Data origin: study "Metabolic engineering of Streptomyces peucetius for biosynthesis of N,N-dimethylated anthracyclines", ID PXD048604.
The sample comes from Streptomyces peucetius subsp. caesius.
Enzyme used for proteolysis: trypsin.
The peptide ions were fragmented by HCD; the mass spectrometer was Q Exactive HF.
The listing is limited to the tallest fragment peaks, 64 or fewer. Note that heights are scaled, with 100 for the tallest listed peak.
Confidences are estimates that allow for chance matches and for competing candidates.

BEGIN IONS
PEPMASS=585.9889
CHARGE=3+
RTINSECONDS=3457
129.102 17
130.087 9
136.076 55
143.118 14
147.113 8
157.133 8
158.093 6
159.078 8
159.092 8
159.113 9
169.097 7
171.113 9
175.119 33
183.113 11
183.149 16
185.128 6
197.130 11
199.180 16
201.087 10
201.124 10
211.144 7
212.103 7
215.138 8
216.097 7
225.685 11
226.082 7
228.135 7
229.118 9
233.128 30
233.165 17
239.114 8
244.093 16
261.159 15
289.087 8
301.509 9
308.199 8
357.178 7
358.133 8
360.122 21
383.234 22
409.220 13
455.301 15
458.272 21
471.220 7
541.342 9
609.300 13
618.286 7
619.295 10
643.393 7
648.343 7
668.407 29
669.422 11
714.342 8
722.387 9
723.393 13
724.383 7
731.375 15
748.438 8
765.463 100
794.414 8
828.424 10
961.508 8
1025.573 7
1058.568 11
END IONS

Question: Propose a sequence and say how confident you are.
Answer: LFLNENPYPPLPSVR
Probability: 0.99

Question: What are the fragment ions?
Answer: 136.076 Imm-Y, 158.093 y1-NH3+, 175.119 y1+, 183.149 int(PL-CO), 211.144 int(PL), 212.103 int(NP), 216.097 int(NE-CO), 226.082 int(NE-H2O), 228.135 int(LN), 233.165 a2+, 244.093 int(NE), 261.159 b2+, 308.199 int(PPL), 357.178 int(LNE), 358.133 int(NEN), 383.234 y7++, 458.272 y4+, 471.220 int(LNEN), 668.407 y6+, 714.342 b6-NH3+, 731.375 b6+, 748.438 y7-NH3+, 765.463 y7+, 828.424 b7+, 1025.573 y9+

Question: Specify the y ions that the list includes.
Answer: y1, y4, y6, y7 and y9.

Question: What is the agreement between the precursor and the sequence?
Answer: theoretical_mz=585.9858; error=+5.3 ppm.